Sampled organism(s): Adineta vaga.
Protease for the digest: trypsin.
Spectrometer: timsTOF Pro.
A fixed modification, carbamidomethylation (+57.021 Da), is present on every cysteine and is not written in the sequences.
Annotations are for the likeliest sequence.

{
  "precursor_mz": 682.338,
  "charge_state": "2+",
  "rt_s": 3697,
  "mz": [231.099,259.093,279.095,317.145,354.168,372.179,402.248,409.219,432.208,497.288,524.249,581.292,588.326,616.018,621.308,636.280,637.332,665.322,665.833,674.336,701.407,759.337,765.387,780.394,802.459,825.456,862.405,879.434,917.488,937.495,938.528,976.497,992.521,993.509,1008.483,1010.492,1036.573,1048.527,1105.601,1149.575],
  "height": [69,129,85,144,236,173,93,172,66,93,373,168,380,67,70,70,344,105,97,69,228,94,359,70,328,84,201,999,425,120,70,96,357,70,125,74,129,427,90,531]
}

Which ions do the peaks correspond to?
mz,ion
409.219,y3
524.249,y4
637.332,y5
765.387,y6
879.434,y7
992.521,y8
1105.601,y9
259.093,b2
372.179,b3
862.405,y7-NH3
354.168,b3-H2O
581.292,b5-H2O
231.099,a2

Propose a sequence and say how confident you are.
EELLNQIDFSR
Estimated probability: 90%
Other contenders: none
Further peaks fit a co-eluting peptide: SQTMDTLWNLR (2+), giving b3 317.145, y3 402.248, y4 588.326, y5 701.407, y6 802.459, y7 917.488, y8 1048.527, y9 1149.575